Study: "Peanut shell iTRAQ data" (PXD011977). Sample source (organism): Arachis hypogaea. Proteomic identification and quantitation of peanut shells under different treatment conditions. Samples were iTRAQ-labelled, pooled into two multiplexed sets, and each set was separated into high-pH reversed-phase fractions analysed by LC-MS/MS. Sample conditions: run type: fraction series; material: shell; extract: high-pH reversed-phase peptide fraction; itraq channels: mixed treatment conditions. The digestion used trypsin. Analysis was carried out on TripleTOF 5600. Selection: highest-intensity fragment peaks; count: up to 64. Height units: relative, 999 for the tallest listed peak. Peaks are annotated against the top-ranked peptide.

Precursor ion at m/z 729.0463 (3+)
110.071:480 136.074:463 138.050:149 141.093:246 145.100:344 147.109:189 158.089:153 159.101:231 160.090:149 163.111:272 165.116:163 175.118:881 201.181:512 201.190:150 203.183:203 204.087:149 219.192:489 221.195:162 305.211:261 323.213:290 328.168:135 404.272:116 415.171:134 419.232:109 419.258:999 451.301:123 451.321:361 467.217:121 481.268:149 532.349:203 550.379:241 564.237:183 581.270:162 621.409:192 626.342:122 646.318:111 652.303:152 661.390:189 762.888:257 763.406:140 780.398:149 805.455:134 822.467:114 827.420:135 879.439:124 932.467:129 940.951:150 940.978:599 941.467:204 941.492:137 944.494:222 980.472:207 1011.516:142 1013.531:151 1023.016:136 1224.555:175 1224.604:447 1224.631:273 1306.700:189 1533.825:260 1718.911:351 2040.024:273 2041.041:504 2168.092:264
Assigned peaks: 175.118 (y1 +R) | 467.217 (y3 +YE) | 581.270 (y4 +N) | 652.303 (y5 +A) | 879.439 (y7 +VQ) | 980.472 (y8 +T) | 1224.604 (y10 +PF) | 762.888 (y13++ +GSR) | 419.258 (b1 +[iTRAQ8plex]-N) | 532.349 (b2 +I) | 661.390 (b3 +E) | 481.268 (b6++ +GSR) | 1306.700 (b9 +PFT) | 1533.825 (b11 +VQ) | 1718.911 (b13 +AN) | 941.492 (b14++ +Y) | 564.237 (y4-NH3) | 944.494 (b6-NH3) | 136.074 (immonium Y) | 305.211 (whole tag)
Putative IDs: {"[iTRAQ8plex]-NIEGSRPFTVQANYER": 0.99}
Mods: an iTRAQ 8-plex tag on the N-terminus
Chemical formula: C88[13C]7H149N28[15N]O30
Calculated monoisotopic mass: 2184.1230 Da
Precursor mass error: -2.7 ppm
Share of listed intensity explained: 38%
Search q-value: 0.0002
Organism: Arachis hypogaea